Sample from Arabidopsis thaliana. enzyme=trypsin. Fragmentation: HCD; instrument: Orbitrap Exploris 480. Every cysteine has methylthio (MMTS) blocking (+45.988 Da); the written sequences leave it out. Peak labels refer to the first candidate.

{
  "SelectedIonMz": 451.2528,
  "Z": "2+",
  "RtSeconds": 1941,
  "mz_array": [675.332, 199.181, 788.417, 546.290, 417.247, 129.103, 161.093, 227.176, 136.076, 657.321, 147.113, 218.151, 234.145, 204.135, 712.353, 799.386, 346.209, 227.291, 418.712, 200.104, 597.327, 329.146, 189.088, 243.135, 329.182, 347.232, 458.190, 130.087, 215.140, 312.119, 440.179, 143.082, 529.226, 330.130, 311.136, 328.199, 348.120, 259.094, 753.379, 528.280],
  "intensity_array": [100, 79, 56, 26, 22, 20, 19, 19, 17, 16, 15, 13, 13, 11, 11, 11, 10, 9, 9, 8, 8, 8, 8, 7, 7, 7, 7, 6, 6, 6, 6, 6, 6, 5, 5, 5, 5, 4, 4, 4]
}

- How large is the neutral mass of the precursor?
  The value is 900.491 Da, the product of (m/z − 1.00728) and 2.

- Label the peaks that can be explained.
  y1: 147.113
y2: 218.151
y3: 346.209
y4: 417.247
y5: 546.290
y6: 675.332
y7: 788.417
b2: 227.176
y1-H2O: 129.103
y1-NH3: 130.087
y3-H2O: 328.199
y3-NH3: 329.182
y5-H2O: 528.280
y6-H2O: 657.321
a2: 199.181
int. AQ: 200.104
int. LE-CO: 215.140
int. LE: 243.135
int. EE: 259.094
int. EAQ-H2O: 311.136
int. EEA-H2O: 312.119
int. EAQ: 329.146
int. EEA: 330.130
int. EEAQ: 458.190

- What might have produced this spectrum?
  ILEEAQAK
Assignment confidence: firm, 99%